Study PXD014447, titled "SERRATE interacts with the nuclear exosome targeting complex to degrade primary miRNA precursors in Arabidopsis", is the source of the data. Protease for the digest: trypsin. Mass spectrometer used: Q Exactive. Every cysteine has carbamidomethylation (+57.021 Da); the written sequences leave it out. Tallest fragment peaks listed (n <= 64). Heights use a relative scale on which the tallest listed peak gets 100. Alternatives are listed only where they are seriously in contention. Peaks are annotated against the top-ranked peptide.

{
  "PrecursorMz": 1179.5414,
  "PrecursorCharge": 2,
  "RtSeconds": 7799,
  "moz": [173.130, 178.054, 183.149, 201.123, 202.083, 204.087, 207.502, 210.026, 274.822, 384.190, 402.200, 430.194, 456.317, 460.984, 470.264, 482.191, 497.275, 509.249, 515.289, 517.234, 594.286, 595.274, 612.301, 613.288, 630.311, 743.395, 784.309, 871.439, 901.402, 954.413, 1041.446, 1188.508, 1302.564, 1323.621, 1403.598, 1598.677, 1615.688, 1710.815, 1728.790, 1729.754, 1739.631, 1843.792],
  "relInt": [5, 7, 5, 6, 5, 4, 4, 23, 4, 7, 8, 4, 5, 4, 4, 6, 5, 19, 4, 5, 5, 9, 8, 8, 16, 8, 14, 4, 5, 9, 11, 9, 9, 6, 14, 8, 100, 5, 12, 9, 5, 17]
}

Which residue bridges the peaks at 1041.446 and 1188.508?
For a gap of 147.062, the match is phenylalanine (F), with residue mass 147.068.

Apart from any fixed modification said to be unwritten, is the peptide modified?
No, there is none to report.

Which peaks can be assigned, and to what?
* 509.249 = y4
* 784.309 = y6 +CD
* 954.413 = y8 +GI
* 1041.446 = y9 +S
* 1188.508 = y10 +F
* 1302.564 = y11 +N
* 1403.598 = y12 +T
* 1615.688 = y14 +PD
* 1728.790 = y15 +L
* 1843.792 = y16 +D
* 201.123 = b2 +LS
* 402.200 = b4 +NS
* 515.289 = b5 +L
* 630.311 = b6 +D
* 743.395 = b7 +L
* 1598.677 = y14-17
* 384.190 = b4-18
* 497.275 = b5-18
* 612.301 = b6-18
* 613.288 = b6-17
* 173.130 = a2
* 202.083 = int SN
* 430.194 = int NSLD

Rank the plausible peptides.
LSNSLDLPDTNFSGICDGYNR
Posterior probability: 99%

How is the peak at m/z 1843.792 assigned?
m/z 1843.792 is identified as y16, representing the last 16 residues (DLPDTNFSGICDGYNR), charge 1+.